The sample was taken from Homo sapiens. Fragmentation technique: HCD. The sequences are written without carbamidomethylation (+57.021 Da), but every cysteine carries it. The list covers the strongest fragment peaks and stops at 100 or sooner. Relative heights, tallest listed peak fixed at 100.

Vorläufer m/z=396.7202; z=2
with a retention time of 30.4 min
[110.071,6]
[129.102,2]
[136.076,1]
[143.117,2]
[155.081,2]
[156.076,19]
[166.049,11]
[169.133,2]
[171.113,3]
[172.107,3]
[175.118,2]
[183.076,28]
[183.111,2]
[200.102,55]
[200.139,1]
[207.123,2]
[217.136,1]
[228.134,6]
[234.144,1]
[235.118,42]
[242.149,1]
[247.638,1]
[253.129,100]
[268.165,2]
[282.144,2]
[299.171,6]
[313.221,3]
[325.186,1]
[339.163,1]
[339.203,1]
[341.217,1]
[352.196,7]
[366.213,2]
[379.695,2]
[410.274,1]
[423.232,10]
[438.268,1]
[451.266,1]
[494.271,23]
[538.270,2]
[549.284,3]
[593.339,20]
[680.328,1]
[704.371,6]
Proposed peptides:
1. AQVAGLPH	confident
PTMs: none; Monoisotopic mass: 791.4290 Da; Precursor error: -4.0 ppm; Explained intensity: 89%; Backbone bonds with an ion: 6 of 7; From protein: Intron Large complex component GCFC2 (GCFC2, P16383); Location: 52-59; Species: Homo sapiens
Fragment assignments: 110.07 = imm H, 143.12 = VA-CO internal, 156.08 = y(1), 171.11 = VA internal, 172.11 = a(2), 183.08 = b(2)-NH3, 200.10 = b(2), 200.14 = QV-CO internal, 228.13 = QV internal, 235.12 = y(2)-H2O, 242.15 = AGL internal, 247.64 = y(5)++, 253.13 = y(2), 268.17 = GLP internal, 282.14 = b(3)-NH3, 299.17 = b(3), 339.20 = AGLP internal, 341.22 = VAGL internal, 352.20 = b(4)-H2O, 366.21 = y(3), 423.23 = y(4), 494.27 = y(5), 593.34 = y(6), 704.37 = y(7)-NH3